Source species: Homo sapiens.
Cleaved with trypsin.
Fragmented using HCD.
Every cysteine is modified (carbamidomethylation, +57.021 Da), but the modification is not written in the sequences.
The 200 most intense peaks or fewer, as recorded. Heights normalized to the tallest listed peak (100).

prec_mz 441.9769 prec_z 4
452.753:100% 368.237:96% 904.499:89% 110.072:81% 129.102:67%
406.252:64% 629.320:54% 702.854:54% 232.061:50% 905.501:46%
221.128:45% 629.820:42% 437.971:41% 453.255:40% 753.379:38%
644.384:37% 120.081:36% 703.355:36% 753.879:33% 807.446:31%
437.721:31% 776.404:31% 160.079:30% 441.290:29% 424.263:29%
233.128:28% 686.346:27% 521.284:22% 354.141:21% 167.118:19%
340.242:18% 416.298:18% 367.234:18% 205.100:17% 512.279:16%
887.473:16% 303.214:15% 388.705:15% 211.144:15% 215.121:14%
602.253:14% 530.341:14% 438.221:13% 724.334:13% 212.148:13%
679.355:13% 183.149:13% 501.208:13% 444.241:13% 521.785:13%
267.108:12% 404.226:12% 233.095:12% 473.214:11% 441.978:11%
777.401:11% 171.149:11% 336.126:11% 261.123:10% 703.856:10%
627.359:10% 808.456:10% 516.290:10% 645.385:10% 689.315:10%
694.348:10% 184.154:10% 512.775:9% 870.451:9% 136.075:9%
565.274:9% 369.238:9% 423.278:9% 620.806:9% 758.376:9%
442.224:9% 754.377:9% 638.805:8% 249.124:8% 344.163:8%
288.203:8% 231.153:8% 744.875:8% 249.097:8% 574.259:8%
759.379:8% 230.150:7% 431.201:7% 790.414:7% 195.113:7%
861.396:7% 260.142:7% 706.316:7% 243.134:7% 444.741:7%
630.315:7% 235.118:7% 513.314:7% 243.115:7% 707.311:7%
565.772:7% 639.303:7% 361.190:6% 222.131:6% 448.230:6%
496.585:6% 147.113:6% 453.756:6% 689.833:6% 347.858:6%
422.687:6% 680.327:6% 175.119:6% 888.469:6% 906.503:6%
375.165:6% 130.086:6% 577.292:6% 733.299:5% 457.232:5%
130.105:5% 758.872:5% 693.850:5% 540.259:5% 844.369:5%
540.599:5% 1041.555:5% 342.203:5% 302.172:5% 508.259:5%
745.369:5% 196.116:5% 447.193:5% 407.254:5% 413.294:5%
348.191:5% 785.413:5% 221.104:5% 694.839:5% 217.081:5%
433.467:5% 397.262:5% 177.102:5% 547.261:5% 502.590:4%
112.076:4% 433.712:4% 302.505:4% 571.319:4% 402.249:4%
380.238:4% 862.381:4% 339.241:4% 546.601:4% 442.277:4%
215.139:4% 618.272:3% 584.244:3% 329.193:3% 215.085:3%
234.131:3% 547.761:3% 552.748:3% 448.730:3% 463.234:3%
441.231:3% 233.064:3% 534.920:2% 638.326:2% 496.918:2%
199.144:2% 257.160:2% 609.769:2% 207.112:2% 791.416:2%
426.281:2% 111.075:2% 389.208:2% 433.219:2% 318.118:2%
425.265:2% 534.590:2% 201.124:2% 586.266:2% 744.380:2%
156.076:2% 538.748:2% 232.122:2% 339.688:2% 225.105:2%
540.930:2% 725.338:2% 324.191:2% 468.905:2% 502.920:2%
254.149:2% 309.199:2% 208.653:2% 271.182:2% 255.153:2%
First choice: KMTFSEHPYNNLRK
ID confidence: confident
Mods: none
Calculated monoisotopic mass: 1763.8777 Da
Precursor mass error: +0.4 ppm
Share of listed intensity explained: 60%
Bonds covered: 11 of 13
Neutral mass: 1763.878 Da
Residues whose order the peaks leave open: K1-M2, S5-E6
Labelled peaks: y1 at 147.113; y2 at 303.214; y3 at 416.298; y3 2+ at 208.653; y4 at 530.341; y5 at 644.384; y6 at 807.446; y6 2+ at 404.226; y7 at 904.499; y7 2+ at 452.753; y7 3+ at 302.172; y8 at 1041.555; y8 2+ at 521.284; y8 3+ at 347.858; y10 2+ at 629.320; y11 2+ at 702.854; y11 3+ at 468.905; y12 2+ at 753.379; y12 3+ at 502.590; b2 at 260.142; b3 at 361.190; b4 at 508.259; b6 at 724.334; b7 at 861.396; b7 2+ at 431.201; b13 3+ at 540.259; y1-H2O at 129.102; y1-NH3 at 130.086; y4-NH3 at 513.314; y4-NH3 2+ at 257.160; y5-NH3 at 627.359; y6-NH3 at 790.414; y7-NH3 at 887.473; y7-NH3 2+ at 444.241; y9-NH3 2+ at 577.292; y10-NH3 2+ at 620.806; y11-H2O 2+ at 693.850; y12-H2O 2+ at 744.380; b2-NH3 at 243.115; b3-NH3 at 344.163; b6-H2O at 706.316; b7-NH3 at 844.369; b7-NH3 2+ at 422.687; b9-NH3 2+ at 552.748; b10-NH3 2+ at 609.769; precursor-NH3 4+ at 437.721; precursor 4+ at 441.978; int. MT-CO at 205.100; int. MT-H2O at 215.085; int. SE at 217.081; int. TF-CO at 221.128; int. MT at 233.095; int. PY-CO at 233.128; int. HP at 235.118; int. EH-H2O at 249.097; int. TF at 249.124; int. PY at 261.123; int. EH at 267.108; int. SEH at 354.141; int. PYN at 375.165; int. FSEH at 501.208; Imm-H at 110.072; Imm-F at 120.081; Imm-Y at 136.075; Imm-H iso1 at 111.075; y1-H2O iso1 at 130.105; int. TF-CO iso1 at 222.131; int. PY-CO iso1 at 234.131; y7 3+ iso1 at 302.505; y8 3+ iso1 at 348.191; precursor-NH3 4+ iso1 at 437.971; precursor-NH3 4+ iso2 at 438.221; y7-NH3 2+ iso1 at 444.741; y7 2+ iso1 at 453.255; y7 2+ iso2 at 453.756; y12 3+ iso1 at 502.920; y8 2+ iso1 at 521.785; b13 3+ iso1 at 540.599; b13 3+ iso2 at 540.930; y10 2+ iso1 at 629.820; y5 iso1 at 645.385; y11 2+ iso1 at 703.355; y11 2+ iso2 at 703.856; b6 iso1 at 725.338; y12 2+ iso1 at 753.879; y12 2+ iso2 at 754.377; y6-NH3 iso1 at 791.416; y6 iso1 at 808.456; y7-NH3 iso1 at 888.469; y7 iso1 at 905.501; y7 iso2 at 906.503